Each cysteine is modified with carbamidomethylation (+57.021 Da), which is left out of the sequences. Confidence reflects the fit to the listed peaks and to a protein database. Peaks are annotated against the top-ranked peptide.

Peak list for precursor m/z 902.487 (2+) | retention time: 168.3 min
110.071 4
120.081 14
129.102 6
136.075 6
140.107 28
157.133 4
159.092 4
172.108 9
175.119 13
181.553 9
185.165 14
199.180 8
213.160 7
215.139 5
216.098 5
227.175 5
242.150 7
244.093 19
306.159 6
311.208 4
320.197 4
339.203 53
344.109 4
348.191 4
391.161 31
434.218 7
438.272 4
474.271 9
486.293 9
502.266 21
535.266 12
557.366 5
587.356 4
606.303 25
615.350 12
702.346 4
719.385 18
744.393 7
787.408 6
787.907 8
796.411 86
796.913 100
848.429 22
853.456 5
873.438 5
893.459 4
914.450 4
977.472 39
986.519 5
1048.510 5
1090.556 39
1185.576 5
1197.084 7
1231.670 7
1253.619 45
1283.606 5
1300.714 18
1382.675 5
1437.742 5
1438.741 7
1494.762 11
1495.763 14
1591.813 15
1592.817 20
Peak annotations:
  796.913 y13^2+i
  796.411 y13^2
  339.203 internal-PGK(+56.03)
  1253.619 y10
  1090.556 y9
  977.472 y8
  606.303 y5
  848.429 y7
  502.266 internal-PGK(+56.03)Y
  1592.817 y13+i
  719.385 y6
  1591.813 y13
  1495.763 y12+i
  185.165 a2
  175.119 y1
  615.350 internal-PGK(+56.03)YL
  535.266 y4
  1494.762 y12
  787.907 y13-H2O^2+i
  434.218 y3
  213.160 b2
  242.150 internal-GK(+56.03)
  744.393 internal-PGK(+56.03)YLE
  1438.741 y11+i
  787.408 y13-H2O^2
  306.159 y2
  136.075 Y immonium
  1437.742 y11
  348.191 internal-K(+56.03)Y
  320.197 internal-K(+56.03)Y-CO
Assignment: VLPGK(+56.03)YLEEIATQMR
Match confidence: 0.90
Molecular formula: C81H134N20O24S; Calculated mass: 1802.9601 Da; Backbone bonds with an ion: 13 of 14; From protein: ATP-dependent 6-phosphofructokinase, platelet type (PFKP, Q01813); Order not shown by the fragments: V1-L2

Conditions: The study covers Escherichia coli and Homo sapiens. Sample conditions: strain: A549; material: cells; treatment: 4% formaldehyde fixation; dose: 1 mM labeling reagent; time: 30 min labeling; medium: Ham's F-12K with 10% FBS. Proteins were digested with trypsin. Instrument: Orbitrap Eclipse (fragmentation by HCD).